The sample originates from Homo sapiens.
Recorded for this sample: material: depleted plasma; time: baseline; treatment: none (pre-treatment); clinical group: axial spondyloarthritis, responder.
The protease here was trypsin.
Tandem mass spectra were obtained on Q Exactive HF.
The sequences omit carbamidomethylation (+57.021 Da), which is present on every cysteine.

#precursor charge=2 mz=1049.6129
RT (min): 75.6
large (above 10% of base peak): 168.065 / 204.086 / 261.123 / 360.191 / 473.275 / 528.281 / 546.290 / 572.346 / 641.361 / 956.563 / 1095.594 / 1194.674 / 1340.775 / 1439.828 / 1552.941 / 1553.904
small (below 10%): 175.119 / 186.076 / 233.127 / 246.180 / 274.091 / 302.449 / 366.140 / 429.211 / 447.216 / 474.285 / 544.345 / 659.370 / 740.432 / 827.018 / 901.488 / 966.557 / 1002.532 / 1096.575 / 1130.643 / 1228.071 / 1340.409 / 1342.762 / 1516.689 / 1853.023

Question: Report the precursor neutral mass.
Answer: In daltons, 2097.211, from (m/z − 1.00728) × 2.

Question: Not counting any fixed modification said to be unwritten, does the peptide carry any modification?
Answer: None to report.

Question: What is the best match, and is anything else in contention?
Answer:
* SVPYVIVPLKTGLQEVEVK (almost certain)

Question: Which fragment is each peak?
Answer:
246.180 → y2
474.285 → y4
901.488 → y8
1002.532 → y9
1130.643 → y10
1340.775 → y12
1439.828 → y13
1552.941 → y14
956.563 → y17 2+
447.216 → b4
546.290 → b5
659.370 → b6
1853.023 → b17
429.211 → b4-H2O
528.281 → b5-H2O
641.361 → b6-H2O
740.432 → b7-H2O
233.127 → internal-PY-CO
261.123 → internal-PY
360.191 → internal-VPY